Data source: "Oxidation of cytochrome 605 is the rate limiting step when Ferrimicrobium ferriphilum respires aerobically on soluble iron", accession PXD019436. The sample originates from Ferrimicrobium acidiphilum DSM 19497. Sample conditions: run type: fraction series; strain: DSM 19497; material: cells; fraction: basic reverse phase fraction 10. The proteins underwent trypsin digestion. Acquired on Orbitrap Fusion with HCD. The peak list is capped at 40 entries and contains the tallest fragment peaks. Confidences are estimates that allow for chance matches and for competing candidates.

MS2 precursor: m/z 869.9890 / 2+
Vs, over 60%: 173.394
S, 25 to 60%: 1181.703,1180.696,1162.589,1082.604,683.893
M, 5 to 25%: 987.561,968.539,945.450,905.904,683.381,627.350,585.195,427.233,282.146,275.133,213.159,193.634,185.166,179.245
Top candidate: LVVQGVDKELVGQVAAN
Certainty: 90%
Runners-up: none in contention
Error: +0.5 ppm | Intensity explained: 34% | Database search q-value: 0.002 | Protein match: Large ribosomal subunit protein uL6 (rplF, A0A0D8FYR3) | Position in protein: 132-148 | Taxon: Ferrimicrobium acidiphilum | Observed mass: 1737.963 Da | Cleavage: one end was not made by the enzyme
Peaks accounted for: y3 275.133, b2 213.159, b9 968.539, b11 1180.696, b13^2 683.381, a2 185.166, b11 iso1 1181.703